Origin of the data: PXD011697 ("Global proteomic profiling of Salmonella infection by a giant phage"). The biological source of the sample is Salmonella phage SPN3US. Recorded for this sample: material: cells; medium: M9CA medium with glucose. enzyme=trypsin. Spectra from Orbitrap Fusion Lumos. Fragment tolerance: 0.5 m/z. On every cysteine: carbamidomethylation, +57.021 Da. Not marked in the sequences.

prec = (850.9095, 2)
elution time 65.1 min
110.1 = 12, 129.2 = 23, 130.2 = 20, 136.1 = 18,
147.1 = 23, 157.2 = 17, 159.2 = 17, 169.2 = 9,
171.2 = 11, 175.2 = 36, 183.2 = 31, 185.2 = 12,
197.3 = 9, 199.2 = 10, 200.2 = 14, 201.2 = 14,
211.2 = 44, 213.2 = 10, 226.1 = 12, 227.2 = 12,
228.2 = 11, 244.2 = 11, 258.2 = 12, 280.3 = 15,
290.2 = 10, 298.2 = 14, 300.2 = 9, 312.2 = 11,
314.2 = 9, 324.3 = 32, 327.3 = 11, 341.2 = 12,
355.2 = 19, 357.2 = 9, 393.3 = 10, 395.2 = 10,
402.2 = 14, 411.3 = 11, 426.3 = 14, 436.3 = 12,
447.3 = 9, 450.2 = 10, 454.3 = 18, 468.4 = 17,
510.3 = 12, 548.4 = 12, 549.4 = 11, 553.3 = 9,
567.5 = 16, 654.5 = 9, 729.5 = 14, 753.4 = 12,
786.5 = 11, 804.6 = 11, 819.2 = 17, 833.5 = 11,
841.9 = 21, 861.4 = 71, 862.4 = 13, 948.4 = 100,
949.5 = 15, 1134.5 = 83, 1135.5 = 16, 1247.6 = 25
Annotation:
y1	175.2
y2	290.2
y4	548.4
y7	861.4
y8	948.4
y9	1134.5
y10	1247.6
y12^2+	729.5
b3	244.2
b4	341.2
b5	454.3
b6	567.5
b7	753.4
y3-NH3	402.2
b3-H2O	226.1
b5-H2O	436.3
a2	129.2
a5	426.3
b2 or y1-H2O	157.2
p-H2O^2+	841.9
W immonium	159.2
y7 isotope	862.4
y8 isotope	949.5
y9 isotope	1135.5
ID: VGSPLLWSPSEEEDR, confident, 99%
Mods: none
Intensity explained: 51%
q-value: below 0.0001
Order taken from the database: V1-S3, P9-E11